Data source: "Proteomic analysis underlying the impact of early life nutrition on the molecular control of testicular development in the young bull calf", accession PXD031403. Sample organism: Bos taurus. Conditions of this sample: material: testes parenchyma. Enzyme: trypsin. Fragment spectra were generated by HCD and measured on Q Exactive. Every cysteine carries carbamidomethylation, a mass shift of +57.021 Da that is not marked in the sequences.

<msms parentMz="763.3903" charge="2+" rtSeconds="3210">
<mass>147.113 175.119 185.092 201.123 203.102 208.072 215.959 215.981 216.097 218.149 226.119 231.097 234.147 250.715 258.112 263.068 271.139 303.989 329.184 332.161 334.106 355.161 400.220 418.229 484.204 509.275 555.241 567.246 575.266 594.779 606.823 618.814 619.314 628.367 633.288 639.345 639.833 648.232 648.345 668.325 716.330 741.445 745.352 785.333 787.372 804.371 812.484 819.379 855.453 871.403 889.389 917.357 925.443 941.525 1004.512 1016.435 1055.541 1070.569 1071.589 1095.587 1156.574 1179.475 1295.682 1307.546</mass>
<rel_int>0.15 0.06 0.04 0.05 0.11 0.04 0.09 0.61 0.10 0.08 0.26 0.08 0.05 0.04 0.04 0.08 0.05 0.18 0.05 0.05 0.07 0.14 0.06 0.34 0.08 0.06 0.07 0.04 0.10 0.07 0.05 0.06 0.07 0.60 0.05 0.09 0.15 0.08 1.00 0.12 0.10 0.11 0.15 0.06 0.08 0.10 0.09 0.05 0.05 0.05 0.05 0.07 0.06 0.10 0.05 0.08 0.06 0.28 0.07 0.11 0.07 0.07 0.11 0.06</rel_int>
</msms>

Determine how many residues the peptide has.
Its length is 14 residues.

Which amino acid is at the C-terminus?
It is lysine (K).

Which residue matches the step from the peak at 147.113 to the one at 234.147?
The peaks are 87.034 apart, matching serine (S) with residue mass 87.032.

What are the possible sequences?
* TEPQEEAIPLPSSK: 99%

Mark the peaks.
y1 (147.113); int. PS (185.092); a2 (203.102); int. PQ (226.119); b2 (231.097); y2 (234.147); int. EPQ (355.161); y4-H2O (400.220); y4 (418.229); int. EPQE (484.204); int. PQEEA (555.241); b5-H2O (567.246); y6 (628.367); y12-H2O++ (639.345); y12-NH3++ (639.833); y12++ (648.345); int. PQEEAI (668.325); y7 (741.445); b7 (785.333); y8 (812.484); y9 (941.525); y10 (1070.569); y12 (1295.682)